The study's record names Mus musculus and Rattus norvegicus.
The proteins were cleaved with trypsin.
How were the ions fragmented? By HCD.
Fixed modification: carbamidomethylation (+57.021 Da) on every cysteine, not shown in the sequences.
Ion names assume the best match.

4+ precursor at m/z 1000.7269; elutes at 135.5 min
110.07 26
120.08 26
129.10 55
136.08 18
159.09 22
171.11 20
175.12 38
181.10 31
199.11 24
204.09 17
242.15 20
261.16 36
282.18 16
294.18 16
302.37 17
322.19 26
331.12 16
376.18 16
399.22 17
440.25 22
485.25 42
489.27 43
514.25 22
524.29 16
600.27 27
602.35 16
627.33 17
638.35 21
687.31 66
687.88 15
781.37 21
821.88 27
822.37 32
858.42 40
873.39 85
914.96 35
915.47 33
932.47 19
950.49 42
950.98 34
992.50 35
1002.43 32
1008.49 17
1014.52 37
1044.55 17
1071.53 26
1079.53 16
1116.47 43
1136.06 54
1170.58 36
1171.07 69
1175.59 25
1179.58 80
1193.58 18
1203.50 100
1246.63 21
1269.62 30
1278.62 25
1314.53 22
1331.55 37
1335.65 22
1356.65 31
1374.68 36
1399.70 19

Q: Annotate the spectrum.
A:
  110.07 H immonium
  120.08 F immonium
  136.08 Y immonium
  159.09 W immonium
  171.11 int(PT-CO)
  175.12 y1
  181.10 int(PT-H2O)
  199.11 int(PT)
  242.15 int(LQ)
  261.16 int(LF)
  322.19 y2
  331.12 int(NES)
  399.22 int(SPTL)
  440.25 int(PTLQ)
  485.25 y3
  600.27 y4
  687.31 y5
  781.37 b14-NH3^2
  821.88 y13^2
  822.37 y13^2 isotope
  858.42 b15^2
  873.39 y6
  914.96 b16^2
  915.47 b16^2 isotope
  950.49 b17^2
  950.98 b17^2 isotope
  1002.43 y7
  1014.52 b18^2
  1071.53 b19^2
  1116.47 y8
  1136.06 b20^2
  1170.58 b21-H2O^2
  1171.07 b21-NH3^2
  1179.58 b21^2
  1203.50 y9
  1269.62 b23-H2O^2
  1278.62 b23^2
  1314.53 y10-NH3
  1331.55 y10

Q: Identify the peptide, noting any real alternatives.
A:
- KPPLFNMNAMSALYHIAQNESPTLQSNEWSDYFR (prob. 99%)
Probably co-isolated: ISVVWNDDDSSTLTIYNANIDDAGIYK [z=3] - y9 1008.49, y10 1079.53, y11 1193.58, y12 1356.65